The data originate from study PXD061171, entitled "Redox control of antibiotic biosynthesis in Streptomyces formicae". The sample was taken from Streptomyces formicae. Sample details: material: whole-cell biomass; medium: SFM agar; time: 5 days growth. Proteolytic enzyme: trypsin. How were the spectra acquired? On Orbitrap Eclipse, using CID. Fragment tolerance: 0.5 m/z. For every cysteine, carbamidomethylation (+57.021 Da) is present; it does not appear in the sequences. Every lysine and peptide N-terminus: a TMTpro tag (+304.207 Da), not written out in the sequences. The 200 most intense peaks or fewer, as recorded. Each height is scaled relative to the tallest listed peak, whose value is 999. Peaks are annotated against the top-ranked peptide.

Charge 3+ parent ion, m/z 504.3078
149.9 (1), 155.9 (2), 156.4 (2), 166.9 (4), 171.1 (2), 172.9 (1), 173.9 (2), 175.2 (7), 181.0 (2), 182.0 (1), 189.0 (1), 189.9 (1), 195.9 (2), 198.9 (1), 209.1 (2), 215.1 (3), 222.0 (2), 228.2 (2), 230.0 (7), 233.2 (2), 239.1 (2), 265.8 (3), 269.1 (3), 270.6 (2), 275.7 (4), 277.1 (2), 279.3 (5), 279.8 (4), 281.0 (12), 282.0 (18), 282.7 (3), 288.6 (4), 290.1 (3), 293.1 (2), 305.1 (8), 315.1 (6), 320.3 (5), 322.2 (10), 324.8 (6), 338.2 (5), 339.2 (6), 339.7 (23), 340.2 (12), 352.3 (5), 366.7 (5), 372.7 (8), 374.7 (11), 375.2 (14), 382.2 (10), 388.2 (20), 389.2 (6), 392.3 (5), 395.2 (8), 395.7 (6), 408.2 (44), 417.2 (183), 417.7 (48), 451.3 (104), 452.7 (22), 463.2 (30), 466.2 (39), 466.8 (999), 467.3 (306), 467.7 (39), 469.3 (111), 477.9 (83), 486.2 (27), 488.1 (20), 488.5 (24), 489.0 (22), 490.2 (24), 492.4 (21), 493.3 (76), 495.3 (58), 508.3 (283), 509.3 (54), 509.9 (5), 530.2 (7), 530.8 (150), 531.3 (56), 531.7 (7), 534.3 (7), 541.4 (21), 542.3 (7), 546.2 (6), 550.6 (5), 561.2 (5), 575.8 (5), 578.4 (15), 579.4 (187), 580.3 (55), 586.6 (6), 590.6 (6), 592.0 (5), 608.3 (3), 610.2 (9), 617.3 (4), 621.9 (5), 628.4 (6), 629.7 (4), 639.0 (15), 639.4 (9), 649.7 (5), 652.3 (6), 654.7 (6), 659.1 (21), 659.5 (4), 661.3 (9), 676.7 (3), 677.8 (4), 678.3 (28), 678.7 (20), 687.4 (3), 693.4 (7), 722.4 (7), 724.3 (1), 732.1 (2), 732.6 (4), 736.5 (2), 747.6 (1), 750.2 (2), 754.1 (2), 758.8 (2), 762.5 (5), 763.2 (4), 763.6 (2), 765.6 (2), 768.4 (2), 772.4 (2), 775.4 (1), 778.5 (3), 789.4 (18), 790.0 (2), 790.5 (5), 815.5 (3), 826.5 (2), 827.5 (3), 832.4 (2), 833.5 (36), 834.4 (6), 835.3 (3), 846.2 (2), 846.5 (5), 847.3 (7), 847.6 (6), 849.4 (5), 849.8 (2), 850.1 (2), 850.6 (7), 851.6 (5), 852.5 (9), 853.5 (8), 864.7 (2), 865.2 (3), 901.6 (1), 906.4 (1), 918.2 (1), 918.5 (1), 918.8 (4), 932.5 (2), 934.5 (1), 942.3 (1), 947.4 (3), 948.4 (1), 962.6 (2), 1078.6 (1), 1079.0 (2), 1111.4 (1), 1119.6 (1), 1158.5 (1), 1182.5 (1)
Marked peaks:
mz,ion
451.3,y1
508.3,y2
579.4,y3
339.7,y4²⁺
463.2,b2
833.5,b6
466.8,b7²⁺
530.8,b9²⁺
490.2,y2-H2O
408.2,b6-H2O²⁺
493.3,b8-H2O²⁺
509.3,y2 isotope
580.3,y3 isotope
834.4,b6 isotope
Candidate sequences: {"SAPTTAVAGK": "near certain, 99%"}
Molecular formula: C54[13C]14H117N13[15N]4O20
Error: +0.3 ppm
Cleavages seen: 5 of 9
Protein match: Glycosyl hydrolase (KY5_7052c, A0A291QJS6)
Neutral mass: 1509.902 Da